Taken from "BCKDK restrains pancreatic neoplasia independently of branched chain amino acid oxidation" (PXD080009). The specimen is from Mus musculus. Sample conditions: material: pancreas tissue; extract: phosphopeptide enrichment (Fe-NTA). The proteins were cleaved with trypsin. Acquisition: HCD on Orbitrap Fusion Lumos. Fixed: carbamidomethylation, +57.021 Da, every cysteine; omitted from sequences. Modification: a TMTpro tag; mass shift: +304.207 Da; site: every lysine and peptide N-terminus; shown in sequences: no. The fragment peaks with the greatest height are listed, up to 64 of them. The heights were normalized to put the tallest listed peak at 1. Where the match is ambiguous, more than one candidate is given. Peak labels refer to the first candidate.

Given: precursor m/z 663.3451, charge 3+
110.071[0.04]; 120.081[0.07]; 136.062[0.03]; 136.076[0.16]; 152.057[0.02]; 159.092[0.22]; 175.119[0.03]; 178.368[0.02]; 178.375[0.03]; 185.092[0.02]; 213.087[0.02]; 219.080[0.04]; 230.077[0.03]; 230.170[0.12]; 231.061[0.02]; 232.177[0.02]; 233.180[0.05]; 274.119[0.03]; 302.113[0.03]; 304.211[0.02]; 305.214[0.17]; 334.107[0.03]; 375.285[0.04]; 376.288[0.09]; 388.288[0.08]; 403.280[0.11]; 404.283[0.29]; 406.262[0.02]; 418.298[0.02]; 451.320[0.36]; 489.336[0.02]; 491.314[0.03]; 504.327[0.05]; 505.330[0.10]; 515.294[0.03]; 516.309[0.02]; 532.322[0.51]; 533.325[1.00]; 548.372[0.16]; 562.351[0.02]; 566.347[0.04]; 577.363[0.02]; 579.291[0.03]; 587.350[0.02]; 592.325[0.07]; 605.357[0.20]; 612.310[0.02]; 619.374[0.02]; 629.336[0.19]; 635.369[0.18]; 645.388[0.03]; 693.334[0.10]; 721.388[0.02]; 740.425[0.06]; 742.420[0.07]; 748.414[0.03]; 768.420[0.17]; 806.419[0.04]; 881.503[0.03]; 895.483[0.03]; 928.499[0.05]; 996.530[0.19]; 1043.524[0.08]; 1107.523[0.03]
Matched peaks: y1 +R = 175.119, y5 = 579.291, y6 +N = 693.334, y7 +I = 806.419, y9 +DW = 1107.523, b1 +V = 404.283, b2 +S = 491.314, b3 +N = 605.357, b4 +Y = 768.420, b5 +I = 881.503, b6 +D = 996.530, y5-CH4SO = 515.294, y6-CH4SO = 629.336, y7-CH4SO = 742.420, y8-CH4SO = 928.499, y9-CH4SO = 1043.524, b3-H2O = 587.350, a1 = 376.288, a3 = 577.363, a4 = 740.425, Imm-Y = 136.076, Imm-W = 159.092, intact tag = 305.214
What it could be: {"VSNYIDWINSVM(ox)AR": "99%"}
PTMs: oxidation on M12; Theoretical neutral mass: 1987.0158 Da; Error: -1.2 ppm; Backbone bonds with an ion: 10 of 13; Protein: Chymotrypsin-like elastase family member 2A (Cela2a, P05208); Protein positions: 257-270; Organism: Mus musculus; Neutral mass: 1987.013 Da; Order not shown by the fragments: S10-A13